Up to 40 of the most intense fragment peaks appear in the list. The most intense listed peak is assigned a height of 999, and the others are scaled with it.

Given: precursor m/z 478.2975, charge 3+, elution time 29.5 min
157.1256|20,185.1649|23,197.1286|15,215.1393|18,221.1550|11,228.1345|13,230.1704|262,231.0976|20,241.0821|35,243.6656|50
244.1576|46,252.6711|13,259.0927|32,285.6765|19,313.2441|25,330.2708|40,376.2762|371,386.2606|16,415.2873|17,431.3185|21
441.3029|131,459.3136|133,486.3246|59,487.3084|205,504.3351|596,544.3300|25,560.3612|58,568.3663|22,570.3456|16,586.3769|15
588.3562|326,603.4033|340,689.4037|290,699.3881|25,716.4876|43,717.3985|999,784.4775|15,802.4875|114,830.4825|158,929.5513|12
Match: K[TMT6plex]TEEIVQK[TMT6plex], 95%
Theoretical neutral mass: 1431.8703 Da
Intensity explained: 95%
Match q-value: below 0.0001
Protein: Peroxisomal carnitine O-octanoyltransferase (Crot, Q9DC50)
Taxon: Mus musculus
Assigned peaks: y1 +K[TMT6plex] (376.2762), y2 +Q (504.3351), y2++ (252.6711), y3 +V (603.4033), y4 +I (716.4876), b2 +K[TMT6plex]T (459.3136), b3 +E (588.3562), b4 +E (717.3985), b5 +I (830.4825), b6 +V (929.5513), y2-H2O (486.3246), y2-NH3 (487.3084), y2-NH3++ (244.1576), y3-NH3 (586.3769), b2-H2O (441.3029), b2-H2O++ (221.1550), b3-H2O (570.3456), b3-H2O++ (285.6765), b4-H2O (699.3881), a1 (330.2708), a2 (431.3185), a3 (560.3612), a4 (689.4037), a5 (802.4875), internal VQ (228.1345), internal TE (231.0976), internal EE-H2O (241.0821), internal EE (259.0927), cleaved tag (230.1704)

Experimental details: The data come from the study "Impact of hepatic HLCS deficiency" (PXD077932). Species sampled: Mus musculus. Enzyme used for proteolysis: trypsin. Spectra from Orbitrap Fusion Lumos, fragmentation method HCD.